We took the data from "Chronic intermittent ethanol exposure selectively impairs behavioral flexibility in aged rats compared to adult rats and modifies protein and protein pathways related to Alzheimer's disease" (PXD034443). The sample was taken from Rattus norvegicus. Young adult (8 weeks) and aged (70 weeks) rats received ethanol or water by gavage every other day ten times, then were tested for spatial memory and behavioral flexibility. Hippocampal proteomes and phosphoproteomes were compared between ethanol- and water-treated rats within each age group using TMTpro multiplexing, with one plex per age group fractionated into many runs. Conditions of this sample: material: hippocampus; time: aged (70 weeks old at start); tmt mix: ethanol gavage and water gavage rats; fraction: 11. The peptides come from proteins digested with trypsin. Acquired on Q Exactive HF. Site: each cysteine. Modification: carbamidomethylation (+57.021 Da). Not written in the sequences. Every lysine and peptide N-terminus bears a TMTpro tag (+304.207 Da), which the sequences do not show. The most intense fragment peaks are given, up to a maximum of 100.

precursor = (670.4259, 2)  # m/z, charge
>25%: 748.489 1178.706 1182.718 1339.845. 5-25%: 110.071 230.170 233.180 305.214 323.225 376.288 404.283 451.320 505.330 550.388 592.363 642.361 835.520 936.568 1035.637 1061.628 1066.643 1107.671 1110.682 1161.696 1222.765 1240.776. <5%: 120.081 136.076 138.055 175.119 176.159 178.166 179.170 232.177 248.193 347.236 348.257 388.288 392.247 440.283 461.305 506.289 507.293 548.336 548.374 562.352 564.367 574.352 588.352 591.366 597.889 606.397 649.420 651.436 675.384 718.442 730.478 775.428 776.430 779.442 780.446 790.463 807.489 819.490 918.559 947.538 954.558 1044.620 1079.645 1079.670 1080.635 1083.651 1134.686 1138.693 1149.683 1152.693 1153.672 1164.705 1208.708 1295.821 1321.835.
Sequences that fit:
- VTSPTKV [high]
Modifications: only the fixed ones
Molecular formula: C48[13C]14H108N10[15N]4O17
Monoisotopic mass: 1338.8368 Da
Precursor error: +0.3 ppm
Explained intensity: 44%
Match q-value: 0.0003
Taxon: Rattus norvegicus
Neutral mass: 1338.837 Da
Stretches of unproven order: none
Peaks accounted for:
- tag ion, 305.21
- a1, 376.29
- b1, 404.28
- b2, 505.33
- y2, 550.39
- a3, 564.37
- b3-H2O, 574.35
- b3, 592.36
- y3, 651.44
- internal-SPTK, 718.44
- y4-H2O, 730.48
- y4, 748.49
- b5, 790.46
- y5, 835.52
- y6-H2O, 918.56
- y6, 936.57
- b6, 1222.77
- prec, 1339.85